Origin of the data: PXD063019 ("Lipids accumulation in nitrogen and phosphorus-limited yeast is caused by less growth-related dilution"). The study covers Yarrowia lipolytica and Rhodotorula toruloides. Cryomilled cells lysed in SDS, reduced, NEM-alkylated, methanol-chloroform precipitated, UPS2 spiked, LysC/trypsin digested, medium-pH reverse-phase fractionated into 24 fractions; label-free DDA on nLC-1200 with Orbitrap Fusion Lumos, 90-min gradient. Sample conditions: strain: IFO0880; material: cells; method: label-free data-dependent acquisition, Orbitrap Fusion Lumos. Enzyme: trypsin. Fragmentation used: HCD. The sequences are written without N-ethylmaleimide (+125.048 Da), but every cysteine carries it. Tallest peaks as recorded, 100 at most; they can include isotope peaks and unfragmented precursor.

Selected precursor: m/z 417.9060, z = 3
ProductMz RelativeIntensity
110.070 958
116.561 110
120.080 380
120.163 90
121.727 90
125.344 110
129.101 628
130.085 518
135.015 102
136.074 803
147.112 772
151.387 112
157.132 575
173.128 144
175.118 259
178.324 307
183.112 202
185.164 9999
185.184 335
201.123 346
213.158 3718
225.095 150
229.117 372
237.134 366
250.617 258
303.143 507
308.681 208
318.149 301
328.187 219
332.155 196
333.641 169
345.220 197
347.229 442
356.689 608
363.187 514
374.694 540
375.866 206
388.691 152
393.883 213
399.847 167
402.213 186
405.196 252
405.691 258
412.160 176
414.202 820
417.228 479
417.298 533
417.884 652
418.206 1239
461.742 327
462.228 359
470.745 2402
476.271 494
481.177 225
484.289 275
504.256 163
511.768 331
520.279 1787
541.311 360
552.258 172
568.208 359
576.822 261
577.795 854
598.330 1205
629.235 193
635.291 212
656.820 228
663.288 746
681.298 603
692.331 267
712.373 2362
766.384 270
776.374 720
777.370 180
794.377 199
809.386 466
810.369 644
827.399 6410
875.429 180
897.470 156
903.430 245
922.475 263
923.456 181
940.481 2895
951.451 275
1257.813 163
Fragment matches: {"110.070": "imm. H", "129.101": "y1-H2O", "130.085": "y1-NH3", "147.112": "y1", "173.128": "int SI-CO", "183.112": "int SI-H2O", "185.164": "a2", "201.123": "int SI", "213.158": "b2", "229.117": "int LD", "328.187": "int VLD", "347.229": "y3", "356.689": "y7²⁺", "405.196": "y8-H2O²⁺", "405.691": "y8-NH3²⁺", "414.202": "y8²⁺", "461.742": "y9-H2O²⁺", "462.228": "y9-NH3²⁺", "470.745": "y9²⁺", "484.289": "y4", "511.768": "y10-NH3²⁺", "520.279": "y10²⁺", "541.311": "y5", "576.822": "y11²⁺", "598.330": "y6", "712.373": "y7", "809.386": "y8-H2O", "810.369": "y8-NH3", "827.399": "y8", "922.475": "y9-H2O", "923.456": "y9-NH3", "940.481": "y9"}
Candidate peptides: {"VLVLDNGGHSIK": "99%"}
Elemental formula: C55H94N16O17
Monoisotopic mass: 1250.6983 Da
Bond coverage: 10 of 11
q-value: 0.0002
Neutral mass: 1250.696 Da
Order not fixed by the main ion series: S10-I11